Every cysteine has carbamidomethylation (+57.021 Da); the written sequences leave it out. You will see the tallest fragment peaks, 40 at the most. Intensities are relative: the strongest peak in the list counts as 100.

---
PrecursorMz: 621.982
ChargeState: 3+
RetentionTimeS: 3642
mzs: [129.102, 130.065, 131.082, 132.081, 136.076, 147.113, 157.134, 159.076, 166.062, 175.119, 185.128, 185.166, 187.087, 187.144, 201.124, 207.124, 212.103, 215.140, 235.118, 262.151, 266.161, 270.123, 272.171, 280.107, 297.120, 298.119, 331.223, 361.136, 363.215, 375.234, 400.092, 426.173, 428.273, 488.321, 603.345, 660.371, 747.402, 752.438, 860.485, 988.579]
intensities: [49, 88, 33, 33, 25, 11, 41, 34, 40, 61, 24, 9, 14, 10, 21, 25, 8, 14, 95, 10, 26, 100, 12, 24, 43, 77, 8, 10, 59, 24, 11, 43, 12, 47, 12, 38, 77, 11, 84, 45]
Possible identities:
  [-17.0265]-QWQTDPHKLSGDIISR (confidence 99%)
Modifications: cyclisation to pyroglutamate on the N-terminus; Formula: C82H126N24O26; Matched intensity: 62%; Order not fixed by the main ion series: Q1-W2, T4-H7
Fragment matches: [(270.123, "a2"), (235.118, "PH internal"), (860.485, "y8"), (298.119, "b2"), (747.402, "y7"), (175.119, "y1"), (363.215, "PHK internal"), (488.321, "y4"), (988.579, "y9"), (426.173, "b3"), (660.371, "y6"), (266.161, "HK internal"), (207.124, "PH-CO internal"), (375.234, "y3"), (280.107, "b2-H2O"), (201.124, "LS internal"), (603.345, "y5"), (262.151, "y2")]

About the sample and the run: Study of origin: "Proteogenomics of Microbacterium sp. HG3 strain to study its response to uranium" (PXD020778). The sample is from Microbacterium sp. Sample conditions: strain: HG3. The proteins underwent trypsin digestion. Spectra were acquired on Q Exactive HF.